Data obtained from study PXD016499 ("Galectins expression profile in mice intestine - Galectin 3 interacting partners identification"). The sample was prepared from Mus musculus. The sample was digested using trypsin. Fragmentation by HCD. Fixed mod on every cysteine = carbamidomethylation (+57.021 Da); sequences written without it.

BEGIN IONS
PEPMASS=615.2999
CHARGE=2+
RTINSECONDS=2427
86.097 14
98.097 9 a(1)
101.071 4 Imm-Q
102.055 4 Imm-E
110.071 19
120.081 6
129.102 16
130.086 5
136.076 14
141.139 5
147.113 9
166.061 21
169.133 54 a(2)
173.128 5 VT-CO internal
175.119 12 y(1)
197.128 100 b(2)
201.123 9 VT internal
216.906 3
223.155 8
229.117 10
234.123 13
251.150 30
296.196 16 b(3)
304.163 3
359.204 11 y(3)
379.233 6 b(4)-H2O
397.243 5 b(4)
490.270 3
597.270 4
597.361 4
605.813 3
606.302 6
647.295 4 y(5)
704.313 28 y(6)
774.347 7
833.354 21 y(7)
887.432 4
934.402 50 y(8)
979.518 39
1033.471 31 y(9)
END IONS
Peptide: (+26)-VAVTEGCQPSR
Assignment confidence: highly likely, 85%
Modified residues: an acetaldehyde adduct on the N-terminus
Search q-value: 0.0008
Species: Mus musculus
Measured neutral mass: 1228.585 Da